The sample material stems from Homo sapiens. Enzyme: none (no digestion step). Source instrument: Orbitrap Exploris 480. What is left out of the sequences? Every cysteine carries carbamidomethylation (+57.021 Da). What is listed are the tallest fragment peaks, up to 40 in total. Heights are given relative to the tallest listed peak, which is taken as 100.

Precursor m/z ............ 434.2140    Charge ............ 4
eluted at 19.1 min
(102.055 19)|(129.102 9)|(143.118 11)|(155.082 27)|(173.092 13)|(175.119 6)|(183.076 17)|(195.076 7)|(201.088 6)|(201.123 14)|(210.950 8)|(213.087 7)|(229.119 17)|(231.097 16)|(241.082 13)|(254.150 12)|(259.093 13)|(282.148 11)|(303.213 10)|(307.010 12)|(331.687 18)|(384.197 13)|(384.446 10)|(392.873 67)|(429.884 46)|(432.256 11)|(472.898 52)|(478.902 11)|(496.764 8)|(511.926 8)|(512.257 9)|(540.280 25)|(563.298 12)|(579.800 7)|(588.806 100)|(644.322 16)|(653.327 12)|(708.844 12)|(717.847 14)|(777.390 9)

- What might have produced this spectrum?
  EAVEEPSSKDVMEKR [very high]

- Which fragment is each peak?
  588.806 -> y10(2+); 392.873 -> y10(3+); 540.280 -> y9(2+); 102.055 -> a1; 331.687 -> y5(2+); 183.076 -> b2-H2O; 229.119 -> internal-VE; 644.322 -> y11-H2O(2+); 231.097 -> internal-EE-CO; 201.123 -> internal-VE-CO; 717.847 -> y12(2+); 384.197 -> y13(4+); 173.092 -> a2; 241.082 -> internal-EE-H2O; 259.093 -> internal-EE; 708.844 -> y12-H2O(2+); 653.327 -> y11(2+); 563.298 -> y4; 282.148 -> y4(2+); 478.902 -> y12(3+); 432.256 -> y3; 384.446 -> y13(4+) 13C; 303.213 -> y2; 512.257 -> y13(3+) 13C; 777.390 -> y6; 496.764 -> y8(2+); 511.926 -> y13(3+); 579.800 -> y10-H2O(2+); 201.088 -> b2; 175.119 -> y1